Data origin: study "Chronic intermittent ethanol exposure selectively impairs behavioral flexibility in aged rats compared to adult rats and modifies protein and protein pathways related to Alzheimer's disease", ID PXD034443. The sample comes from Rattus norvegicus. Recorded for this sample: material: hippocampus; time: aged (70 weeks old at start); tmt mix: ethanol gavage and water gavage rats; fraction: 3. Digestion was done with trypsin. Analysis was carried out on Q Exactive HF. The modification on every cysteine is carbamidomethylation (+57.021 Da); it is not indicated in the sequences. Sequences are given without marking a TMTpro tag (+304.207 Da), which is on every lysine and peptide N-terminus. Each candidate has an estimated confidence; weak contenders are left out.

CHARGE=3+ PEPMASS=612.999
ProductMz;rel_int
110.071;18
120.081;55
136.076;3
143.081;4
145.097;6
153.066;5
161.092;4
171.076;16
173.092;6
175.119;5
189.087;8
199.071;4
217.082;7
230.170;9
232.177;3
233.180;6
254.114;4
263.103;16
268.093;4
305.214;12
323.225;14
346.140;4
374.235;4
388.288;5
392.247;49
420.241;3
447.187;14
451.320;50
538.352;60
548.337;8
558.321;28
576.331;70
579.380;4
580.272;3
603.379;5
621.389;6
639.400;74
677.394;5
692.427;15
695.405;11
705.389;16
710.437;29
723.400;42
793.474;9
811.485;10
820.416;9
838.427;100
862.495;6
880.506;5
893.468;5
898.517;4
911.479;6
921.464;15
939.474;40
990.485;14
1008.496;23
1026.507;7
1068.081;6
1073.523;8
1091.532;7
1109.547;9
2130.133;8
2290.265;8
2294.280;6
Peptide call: SPSFDTSTATSK
Confidence: confident, 99%
PTMs: only the fixed ones | Theoretical neutral mass: 1835.9762 Da | Intensity explained: 83% | Bonds covered: 10 of 11 | Observed mass: 1835.975 Da | Order not shown by the fragments: P2-S3
Fragment ions:
451.32 → y1
538.35 → y2
639.40 → y3
710.44 → y4
811.49 → y5
898.52 → y6
392.25 → b1
576.33 → b3
723.40 → b4
838.43 → b5
939.47 → b6
1026.51 → b7
621.39 → y3-H2O
692.43 → y4-H2O
793.47 → y5-H2O
880.51 → y6-H2O
558.32 → b3-H2O
705.39 → b4-H2O
820.42 → b5-H2O
921.46 → b6-H2O
1008.50 → b7-H2O
1109.55 → b8-H2O
548.34 → a3
695.41 → a4
911.48 → a6
145.10 → internal TA-CO
161.09 → internal TS-CO
171.08 → internal TS-H2O
173.09 → internal TA
189.09 → internal TS
199.07 → internal DT-H2O
217.08 → internal DT
263.10 → internal FD
447.19 → internal PSFD
120.08 → immonium F
305.21 → intact tag